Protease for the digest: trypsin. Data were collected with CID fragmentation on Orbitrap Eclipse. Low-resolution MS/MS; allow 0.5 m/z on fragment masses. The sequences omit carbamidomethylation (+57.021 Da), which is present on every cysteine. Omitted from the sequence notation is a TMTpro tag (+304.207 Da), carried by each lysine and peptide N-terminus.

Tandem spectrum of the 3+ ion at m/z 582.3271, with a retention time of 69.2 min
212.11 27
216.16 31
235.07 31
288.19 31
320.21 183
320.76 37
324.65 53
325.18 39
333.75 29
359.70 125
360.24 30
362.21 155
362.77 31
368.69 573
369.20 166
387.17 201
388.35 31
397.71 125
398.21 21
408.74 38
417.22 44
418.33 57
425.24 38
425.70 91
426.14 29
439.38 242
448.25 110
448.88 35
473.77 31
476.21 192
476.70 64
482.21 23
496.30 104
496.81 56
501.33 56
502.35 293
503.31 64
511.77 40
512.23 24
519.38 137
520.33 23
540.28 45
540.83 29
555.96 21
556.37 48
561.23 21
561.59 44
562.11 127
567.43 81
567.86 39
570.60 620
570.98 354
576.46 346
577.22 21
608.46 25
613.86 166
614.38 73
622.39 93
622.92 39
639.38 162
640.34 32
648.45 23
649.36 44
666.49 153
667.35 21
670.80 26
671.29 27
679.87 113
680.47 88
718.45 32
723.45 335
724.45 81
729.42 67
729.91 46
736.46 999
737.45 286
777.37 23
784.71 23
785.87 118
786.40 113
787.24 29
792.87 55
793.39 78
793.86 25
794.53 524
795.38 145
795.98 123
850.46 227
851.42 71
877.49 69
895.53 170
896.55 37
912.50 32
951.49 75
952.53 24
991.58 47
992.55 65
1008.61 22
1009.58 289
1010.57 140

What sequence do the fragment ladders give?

Neutral precursor mass: 1743.959 Da, from m/z 582.3271 at charge 3+.

Reading the y ions from the C-terminus, with water plus a proton (19.018) as the start:
y2 288.19: +269.17 = a gap consistent with L/I + R
y3 387.17: +98.98 = V
y4 502.35: +115.18 = D
y5 639.38: +137.03 = H
y6 736.46: +97.08 = P
y7 850.46: +114.00 = N
y8 951.49: +101.03 = T
From the last y ion to the whole peptide (MH+): 793.48 = a gap consistent with G + K(+304.21), after taking off the terminal +304.21

b ions read from the N-terminal end; the starting point is a proton (1.007):
b1 418.33: +417.32 = L/I with the terminal +304.21
b2 519.38: +101.05 = T
b3 666.49: +147.11 = F
b4 723.45: +56.96 = G
b5 794.53: +71.08 = A
b6 895.53: +101.00 = T
b7 1009.58: +114.05 = N

Putting the steps together: LTFGATNPHDV[269.17]. This is not a full sequence. Leu and Ile weigh the same, so both are written L.

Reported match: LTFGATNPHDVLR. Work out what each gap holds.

LR accounts for the 269.17 gap (calc. 269.185).
The peptide's calculated mass is 1743.959 Da.

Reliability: 99%
Assignments:
ion	m/z
y2	288.19
y3	387.17
y4	502.35
y5	639.38
y5 2+	320.21
y6	736.46
y6 2+	368.69
y7	850.46
y7 2+	425.70
y8	951.49
y8 2+	476.21
y9 2+	511.77
y10 2+	540.28
b1	418.33
b2	519.38
b3	666.49
b4	723.45
b5	794.53
b6	895.53
b6 2+	448.25
b7	1009.58
b10 2+	679.87
b11 2+	729.42
b12 2+	785.87
y6-H2O 2+	359.70
b2-H2O	501.33
b3-H2O	648.45
b6-H2O 2+	439.38
b7-H2O	991.58
b7-H2O 2+	496.30
b9 2+ or y5-NH3	622.39
precursor-H2O 3+	576.46
y3 13C	388.35
y4 13C	503.31
b2 13C	520.33
y5 13C	640.34
b3 13C	667.35
b4 13C	724.45
y6 13C	737.45
b5 13C	795.38
y7 13C	851.42
b6 13C	896.55
y8 13C	952.53
b7 13C	1010.57